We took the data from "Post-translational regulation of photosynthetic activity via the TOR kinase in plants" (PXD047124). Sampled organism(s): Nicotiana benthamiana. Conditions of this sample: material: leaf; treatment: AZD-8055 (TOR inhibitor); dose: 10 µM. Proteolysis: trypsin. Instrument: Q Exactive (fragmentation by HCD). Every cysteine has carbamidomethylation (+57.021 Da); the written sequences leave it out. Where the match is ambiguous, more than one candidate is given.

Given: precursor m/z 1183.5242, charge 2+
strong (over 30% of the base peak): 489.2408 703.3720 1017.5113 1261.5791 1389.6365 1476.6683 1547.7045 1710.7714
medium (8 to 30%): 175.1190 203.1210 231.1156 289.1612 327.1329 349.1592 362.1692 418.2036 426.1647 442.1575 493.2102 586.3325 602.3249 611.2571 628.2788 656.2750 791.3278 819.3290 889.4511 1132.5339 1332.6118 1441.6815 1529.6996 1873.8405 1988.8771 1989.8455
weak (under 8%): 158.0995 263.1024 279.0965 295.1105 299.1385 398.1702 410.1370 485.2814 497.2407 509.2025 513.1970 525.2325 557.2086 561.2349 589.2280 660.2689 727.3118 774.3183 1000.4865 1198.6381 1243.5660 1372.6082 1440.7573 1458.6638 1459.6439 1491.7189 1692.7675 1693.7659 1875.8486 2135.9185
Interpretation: MVFDYYASGAEDQWTLAENR
Assignment confidence: 99%
PTMs: none | Elemental formula: C105H148N26O35S | Monoisotopic mass: 2365.0321 Da | Error: +0.7 ppm | Cleavages seen: 17 of 19 | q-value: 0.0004
Interpreted peaks: 175.1190 (y1); 203.1210 (a2); 231.1156 (b2); 263.1024 (int FD); 279.0965 (int DY); 289.1612 (y2); 299.1385 (int YY-CO); 327.1329 (int YY); 362.1692 (int VFD); 398.1702 (int YYA); 418.2036 (y3); 426.1647 (int FDY); 442.1575 (int DYY); 489.2408 (y4); 493.2102 (b4); 513.1970 (int DYYA); 525.2325 (int VFDY); 589.2280 (int FDYY); 602.3249 (y5); 628.2788 (a5); 656.2750 (b5); 703.3720 (y6); 819.3290 (b6); 889.4511 (y7); 1000.4865 (y8-NH3); 1017.5113 (y8); 1132.5339 (y9); 1243.5660 (y10-H2O); 1261.5791 (y10); 1332.6118 (y11); 1372.6082 (y12-NH3); 1389.6365 (y12); 1458.6638 (y13-H2O); 1459.6439 (y13-NH3); 1476.6683 (y13); 1529.6996 (y14-H2O); 1547.7045 (y14); 1692.7675 (y15-H2O); 1693.7659 (y15-H2O M+1); 1710.7714 (y15); 1873.8405 (y16); 2135.9185 (y18)